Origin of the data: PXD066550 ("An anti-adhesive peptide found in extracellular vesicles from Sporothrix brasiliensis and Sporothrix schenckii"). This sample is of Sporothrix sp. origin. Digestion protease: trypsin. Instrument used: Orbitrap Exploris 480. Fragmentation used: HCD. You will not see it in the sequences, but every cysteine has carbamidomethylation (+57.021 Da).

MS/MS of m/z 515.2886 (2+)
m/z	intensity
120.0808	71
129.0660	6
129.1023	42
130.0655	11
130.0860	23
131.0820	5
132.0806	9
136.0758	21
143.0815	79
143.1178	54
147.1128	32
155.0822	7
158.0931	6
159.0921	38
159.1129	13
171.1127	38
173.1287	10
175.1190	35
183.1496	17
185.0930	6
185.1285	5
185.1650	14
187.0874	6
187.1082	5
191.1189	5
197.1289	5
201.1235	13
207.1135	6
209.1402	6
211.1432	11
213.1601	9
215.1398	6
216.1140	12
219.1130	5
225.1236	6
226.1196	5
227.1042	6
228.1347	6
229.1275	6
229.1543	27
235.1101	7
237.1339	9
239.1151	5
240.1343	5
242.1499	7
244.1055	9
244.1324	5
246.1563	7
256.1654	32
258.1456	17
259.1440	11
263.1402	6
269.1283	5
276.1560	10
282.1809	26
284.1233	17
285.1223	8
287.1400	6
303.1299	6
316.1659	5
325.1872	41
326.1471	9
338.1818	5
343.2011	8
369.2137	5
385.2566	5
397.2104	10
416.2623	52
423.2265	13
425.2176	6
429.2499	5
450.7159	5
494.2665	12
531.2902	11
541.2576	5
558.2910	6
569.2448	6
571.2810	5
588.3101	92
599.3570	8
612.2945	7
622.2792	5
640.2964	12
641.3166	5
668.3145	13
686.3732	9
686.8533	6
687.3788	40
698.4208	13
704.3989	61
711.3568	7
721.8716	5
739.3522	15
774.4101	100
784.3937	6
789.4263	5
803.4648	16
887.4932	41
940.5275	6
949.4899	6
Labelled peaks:
y1	175.1190
y2	246.1563
y4	416.2623
y5	531.2902
y6	588.3101
y7	687.3788
y8	774.4101
y9	887.4932
b1	143.0815
b2	256.1654
b3	343.2011
y1-NH3	158.0931
y2-NH3	229.1275
y6-NH3	571.2810
b3-H2O	325.1872
int. GIA	242.1499
Call: [Carbamyl]-VLSVGDGIAR, 0.90
Mass error: +1.2 ppm
Intensity explained: 36%
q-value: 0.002
Residues the ladder does not order: G7-I8